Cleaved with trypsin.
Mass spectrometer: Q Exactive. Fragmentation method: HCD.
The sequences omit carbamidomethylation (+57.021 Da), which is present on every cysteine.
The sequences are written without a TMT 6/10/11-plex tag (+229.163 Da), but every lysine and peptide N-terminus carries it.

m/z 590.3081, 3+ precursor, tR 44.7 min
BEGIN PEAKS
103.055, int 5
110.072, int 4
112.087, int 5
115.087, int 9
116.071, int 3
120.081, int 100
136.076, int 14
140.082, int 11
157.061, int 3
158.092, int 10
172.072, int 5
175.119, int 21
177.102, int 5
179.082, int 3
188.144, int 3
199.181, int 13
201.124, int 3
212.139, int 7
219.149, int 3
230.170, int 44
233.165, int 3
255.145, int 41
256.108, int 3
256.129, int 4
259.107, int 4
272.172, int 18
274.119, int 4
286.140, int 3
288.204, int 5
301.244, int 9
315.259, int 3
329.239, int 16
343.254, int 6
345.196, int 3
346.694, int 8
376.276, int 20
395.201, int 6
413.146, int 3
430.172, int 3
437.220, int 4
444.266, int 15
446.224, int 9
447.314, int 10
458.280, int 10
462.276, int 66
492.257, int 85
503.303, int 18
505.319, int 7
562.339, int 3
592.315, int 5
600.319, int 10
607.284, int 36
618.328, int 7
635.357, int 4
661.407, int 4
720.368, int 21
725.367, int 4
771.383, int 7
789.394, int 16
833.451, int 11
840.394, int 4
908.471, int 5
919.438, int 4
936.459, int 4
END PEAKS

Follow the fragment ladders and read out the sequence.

For precursor m/z 590.3081 and charge 3+: neutral mass 1767.902 Da.

Take water plus a proton (19.018) as the start and read the y series from the C-terminus:
y1 175.119: +156.101 = R
y2 272.172: +97.053 = P
y4 492.257: +220.085 = a mass that would fit G + Y
y5 607.284: +115.027 = D
y6 720.368: +113.084 = L/I
y7 833.451: +113.083 = L/I
Remaining mass between the last y ion and MH+: 935.46 = an unread stretch

The b-ion series, read from the N-terminus, with a start of 1.007 (one proton):
b1 329.239: +328.232 = V with the terminal +229.16
b2 444.266: +115.027 = D
b4 618.328: +174.062 = tentatively S + S
b6 789.394: +171.066 = a mass that would fit G + N
b7 936.459: +147.065 = F

From these steps alone: VD{174.062}{171.066}FLLD{220.085}PR. L = Leu or Ile.

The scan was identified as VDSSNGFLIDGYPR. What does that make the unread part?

174.062: SS, 174.064 by calculation
171.066: NG, 171.064 by calculation
220.085: GY, 220.085 by calculation
Its calculated mass is 1767.899 Da, and the precursor gives 1767.902.

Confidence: high
Marked peaks: 112.087 = imm(R-NH3), 120.081 = imm(F), 136.076 = imm(Y), 158.092 = y1-NH3, 172.072 = NG internal, 175.119 = y1, 230.170 = intact tag, 255.145 = y2-NH3, 272.172 = y2, 286.140 = IDG internal, 301.244 = a1, 329.239 = b1, 444.266 = b2, 492.257 = y4, 503.303 = a3, 600.319 = b4-H2O, 607.284 = y5, 618.328 = b4, 720.368 = y6, 771.383 = b6-H2O, 789.394 = b6, 833.451 = y7, 908.471 = a7, 919.438 = b7-NH3, 936.459 = b7